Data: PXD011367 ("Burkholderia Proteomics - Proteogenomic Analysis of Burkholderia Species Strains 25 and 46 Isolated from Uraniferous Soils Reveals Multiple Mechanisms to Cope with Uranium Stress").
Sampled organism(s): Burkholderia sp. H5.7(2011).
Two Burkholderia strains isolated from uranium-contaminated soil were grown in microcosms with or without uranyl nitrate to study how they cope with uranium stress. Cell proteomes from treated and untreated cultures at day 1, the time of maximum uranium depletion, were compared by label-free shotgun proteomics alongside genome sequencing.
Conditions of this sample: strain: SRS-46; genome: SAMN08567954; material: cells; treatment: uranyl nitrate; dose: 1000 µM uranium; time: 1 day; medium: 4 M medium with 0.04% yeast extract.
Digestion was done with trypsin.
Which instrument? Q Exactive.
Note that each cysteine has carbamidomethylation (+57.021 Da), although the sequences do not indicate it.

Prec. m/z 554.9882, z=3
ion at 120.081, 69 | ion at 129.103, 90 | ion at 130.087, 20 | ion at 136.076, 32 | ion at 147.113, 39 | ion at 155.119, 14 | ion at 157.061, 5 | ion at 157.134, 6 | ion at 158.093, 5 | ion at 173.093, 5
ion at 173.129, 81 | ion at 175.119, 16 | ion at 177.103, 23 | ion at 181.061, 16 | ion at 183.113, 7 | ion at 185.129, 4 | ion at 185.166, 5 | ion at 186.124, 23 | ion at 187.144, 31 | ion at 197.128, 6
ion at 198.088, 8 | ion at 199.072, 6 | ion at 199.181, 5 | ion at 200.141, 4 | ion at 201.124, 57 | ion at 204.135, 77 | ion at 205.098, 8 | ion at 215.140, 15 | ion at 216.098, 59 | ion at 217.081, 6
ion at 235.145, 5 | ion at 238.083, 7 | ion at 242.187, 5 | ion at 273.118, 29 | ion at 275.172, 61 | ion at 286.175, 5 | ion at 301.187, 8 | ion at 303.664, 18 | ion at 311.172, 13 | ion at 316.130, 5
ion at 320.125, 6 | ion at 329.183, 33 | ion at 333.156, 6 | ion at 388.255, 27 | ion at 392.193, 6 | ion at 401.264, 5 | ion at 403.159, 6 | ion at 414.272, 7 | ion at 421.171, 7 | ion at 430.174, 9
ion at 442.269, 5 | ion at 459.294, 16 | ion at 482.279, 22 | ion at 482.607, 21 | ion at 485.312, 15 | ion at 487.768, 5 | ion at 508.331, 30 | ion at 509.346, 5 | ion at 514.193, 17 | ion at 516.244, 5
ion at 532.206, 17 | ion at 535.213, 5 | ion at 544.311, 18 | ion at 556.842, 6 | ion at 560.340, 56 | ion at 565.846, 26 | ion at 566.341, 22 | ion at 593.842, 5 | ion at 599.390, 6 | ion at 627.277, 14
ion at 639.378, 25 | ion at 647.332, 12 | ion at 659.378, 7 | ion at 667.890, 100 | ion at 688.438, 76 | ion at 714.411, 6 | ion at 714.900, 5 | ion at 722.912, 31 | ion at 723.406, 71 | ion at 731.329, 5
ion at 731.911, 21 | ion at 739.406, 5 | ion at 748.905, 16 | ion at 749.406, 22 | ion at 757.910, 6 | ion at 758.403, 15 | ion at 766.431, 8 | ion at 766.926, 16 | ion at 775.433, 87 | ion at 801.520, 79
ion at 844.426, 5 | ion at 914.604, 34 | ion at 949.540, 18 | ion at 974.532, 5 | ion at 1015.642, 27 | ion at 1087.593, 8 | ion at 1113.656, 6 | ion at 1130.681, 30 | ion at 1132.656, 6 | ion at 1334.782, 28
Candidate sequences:
  ISQGFDTLLKTALAGK (confidence 0.99)
Modified residues: none
Formula: C75H127N19O23
Monoisotopic mass: 1661.9352 Da
Precursor mass error: +4.5 ppm
Intensity explained: 78%
Bonds covered: 15 of 15
Order taken from the database: none
Fragment annotation:
m/z 120.08: immonium F
m/z 129.10: y1-H2O
m/z 130.09: y1-NH3
m/z 147.11: y1
m/z 157.13: int. AL-CO
m/z 173.09: int. TA
m/z 173.13: a2
m/z 177.10: int. GF-CO
m/z 183.11: b2-H2O
m/z 185.13: int. AL
m/z 186.12: y2-H2O
m/z 187.14: int. TL-CO
m/z 197.13: int. TL-H2O
m/z 198.09: int. SQ-H2O
m/z 199.07: int. DT-H2O
m/z 201.12: b2
m/z 204.14: y2
m/z 205.10: int. GF
m/z 215.14: int. TL
m/z 216.10: int. SQ
m/z 217.08: int. DT
m/z 242.19: int. LK
m/z 273.12: int. SQG
m/z 275.17: y3
m/z 286.18: int. TAL
m/z 301.19: a3
m/z 311.17: b3-H2O
m/z 320.13: int. GFD
m/z 329.18: b3
m/z 333.16: int. QGF
m/z 388.26: y4
m/z 401.26: y8++
m/z 414.27: int. LKTA
m/z 421.17: int. GFDT
m/z 442.27: y5-NH3
m/z 459.29: y5
m/z 508.33: y10++
m/z 516.24: b5-NH3
m/z 556.84: y11-H2O++
m/z 560.34: y6
m/z 565.85: y11++
m/z 639.38: y12++
m/z 659.38: y13-NH3++
m/z 667.89: y13++
m/z 688.44: y7
m/z 722.91: y14-H2O++
m/z 723.41: y14-NH3++
m/z 731.91: y14++
m/z 766.43: y15-H2O++
m/z 766.93: y15-NH3++
m/z 775.43: y15++
m/z 801.52: y8
m/z 844.43: b8-H2O
m/z 914.60: y9
m/z 1015.64: y10
m/z 1113.66: y11-NH3
m/z 1130.68: y11
m/z 1334.78: y13